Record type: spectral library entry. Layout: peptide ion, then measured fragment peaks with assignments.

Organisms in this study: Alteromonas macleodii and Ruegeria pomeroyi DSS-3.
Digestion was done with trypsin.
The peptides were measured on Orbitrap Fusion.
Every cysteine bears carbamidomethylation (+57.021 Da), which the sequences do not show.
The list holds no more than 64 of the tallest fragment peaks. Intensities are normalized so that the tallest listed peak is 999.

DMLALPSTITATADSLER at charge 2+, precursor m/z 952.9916
173.129 43
175.119 240 y1+
183.113 90
183.149 107
185.092 67
185.128 87
201.123 92
211.144 120
219.080 120 a2+
227.103 64
247.075 265 b2+
282.108 79
299.171 40
300.119 84
300.154 68
308.197 95
314.172 66
360.158 497 b3+
360.198 47
401.215 105
407.264 124
431.192 307 b4+
472.249 88
504.278 148 y4+
544.280 70 b5+
676.340 103
709.345 79
729.328 70
739.350 101
787.379 793
791.391 41 y7+
828.407 79
851.452 71
862.432 70 y8+
872.402 126
933.471 68
936.427 77
943.446 108
963.469 104 y9+
1007.461 77
1008.451 84
1030.478 215
1058.523 68
1061.522 72
1143.563 68
1167.491 378
1175.564 73
1177.598 72 y11+
1220.576 76
1258.599 75
1259.622 101
1266.561 131
1329.644 60
1330.674 97
1344.643 41
1345.619 74
1361.688 999 y13+
1381.632 69
1442.684 140
1475.780 67
1476.696 168
1573.743 91
1574.722 65
1575.771 84
Probability: 90%

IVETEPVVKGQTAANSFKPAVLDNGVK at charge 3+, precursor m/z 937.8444
169.133 112 int. PV-CO
175.119 83
185.165 649 a2+
197.128 171 int. PV
213.087 136 int. ET-H2O
213.159 526 b2+
228.170 78 y2-H2O+
229.118 84 int. VE
231.097 102 int. ET
237.135 72
276.171 66 int. FK
296.197 134 int. PVV
312.153 70
338.158 129
342.130 134 int. ETE-H2O
342.202 201 b3+
356.171 681
360.139 81 int. ETE
417.246 359 y4+
424.292 82 int. PVVK
425.240 182 b4-H2O+
441.197 66
443.250 126 b4+
455.243 167
459.208 74 int. VETE
532.270 95 y5+
536.321 175
544.298 68 a5+
554.281 149 b5-H2O+
572.294 103 b5+
645.353 113 y6+
683.324 82
747.417 138
768.410 68 b7+
796.410 110
805.419 153
824.447 72
828.424 143
867.128 77 y25+++
867.460 174 y25+++ 13C
895.490 75 y9-NH3+
900.476 102
906.462 192
908.981 117 y18++
909.483 152 y18++ 13C
912.513 999 y9+
973.029 147 y19++
1007.515 79
1022.560 106 y20++
1040.608 128 y10+
1078.553 195
1112.113 115 y22-NH3++
1120.622 471 y22++
1187.675 67 y11+
1235.684 70
1236.168 92
1274.711 66 y12+
1300.188 105 y25++
1328.733 124
1362.687 94
1388.752 80 y13+
1419.722 445
1518.787 227
1816.951 87 y18+
Probability: 99%

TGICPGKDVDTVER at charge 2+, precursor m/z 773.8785
152.057 211
159.077 61 b2+
175.119 230 y1+
186.123 62 int. GK
187.144 35
192.077 149
199.180 32
207.112 28
227.138 35
229.117 31 int. VE
232.083 66
244.166 51 a3+
254.150 33 b3-H2O+
272.160 316 b3+
274.121 37 int. IC
283.176 124 int. PGK
289.188 95
290.053 33
300.155 27
304.160 30 y2+
315.111 44 int. CPG
319.106 47
341.182 77
398.201 33 int. PGKD
399.217 28
403.229 27 y3+
404.195 101 a4+
414.183 26 b4-H2O+
432.191 125 b4+
468.056 33
502.248 27
504.278 328 y4+
509.758 35 y9++
510.260 35 y9++ 13C
558.289 262 y10++
602.773 25
612.298 45 int. PGKDVD
619.302 75 y5+
629.299 66 y11-H2O++
629.792 155 y11-NH3++
638.303 283 y11++
638.805 298 y11++ 13C
658.409 32
718.373 175 y6+
723.358 46 y13++
741.386 28
752.356 34
764.878 29 precursor-H2O++
765.373 65 precursor-NH3++
833.401 234 y7+
939.446 37
941.452 36
961.494 77 y8+
1010.490 32
1018.513 172 y9+
1043.485 42 b10+
1097.542 34
1098.553 54 y10-NH3+
1099.540 31
1115.568 999 y10+
1258.580 29 y11-NH3+
1259.560 32
1275.598 113 y11+
1276.604 117 y11+ 13C
Probability: 99%

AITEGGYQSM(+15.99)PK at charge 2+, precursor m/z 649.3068
152.057 999
153.040 70
157.097 63
157.134 655 a2+
175.120 347
183.113 56
185.092 233
185.128 332 b2+
189.087 220
192.076 186
199.072 244
200.139 66
203.103 368
207.112 58
213.087 56
216.088 248
217.082 81
218.150 260
231.098 283
232.082 181
240.134 58
242.150 215
244.092 82
244.165 225 y2+
254.113 57
256.092 54
268.166 145 b3-H2O+
272.171 283
274.187 917
282.108 182
284.123 65
286.175 67 b3+
288.118 60
300.119 268
306.048 66
330.059 71
333.176 78
345.974 165
347.969 72
348.070 82
357.178 66
387.691 156
466.008 66
478.232 169 y4+
493.206 250
606.295 140 y5+
639.311 62
639.796 58
707.337 183
760.358 119
774.373 402
819.399 351 y8-CH4SO+
826.383 65 y7+
879.388 433
883.398 425 y8+
942.464 652
948.449 67
979.473 59
980.432 304
1022.435 278
1049.492 215 y10-CH4SO+
1057.496 163
1081.483 56
1113.493 163 y10+
Probability: 99%

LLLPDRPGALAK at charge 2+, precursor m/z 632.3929
152.057 253
157.133 42
159.092 60
173.092 55
175.119 117
185.128 68
187.144 727
192.076 50
197.129 43
199.180 692 a2+
215.139 241
216.087 97
218.150 152 y2+
227.175 796 b2+
232.083 61
235.107 528
243.133 70
246.181 89
256.165 43 int. ALA
263.102 373
272.124 61
277.119 63
286.176 46
296.160 39
317.218 40
369.186 50 int. PDR
374.213 46
388.255 65
392.145 305
462.767 319 y9++
505.228 41
519.309 221 y10++
556.352 44
598.294 48
615.321 460
647.826 38
677.302 129
686.357 256
707.382 79
712.446 103 y7+
757.394 447
776.368 58
778.421 90
796.429 137
827.472 45 y8+
841.446 136
870.477 130
877.421 110
891.511 38
900.443 103
906.515 44 y9-H2O+
907.505 62 y9-NH3+
909.519 41
924.525 999 y9+
933.553 49 b9+
999.517 41
1006.462 53
1018.644 73 a10+
1037.610 288 y10+
1046.642 63 b10+
1089.675 59 a11+
1117.672 53 b11+
1150.698 47 y11+
1294.640 95
Probability: 99%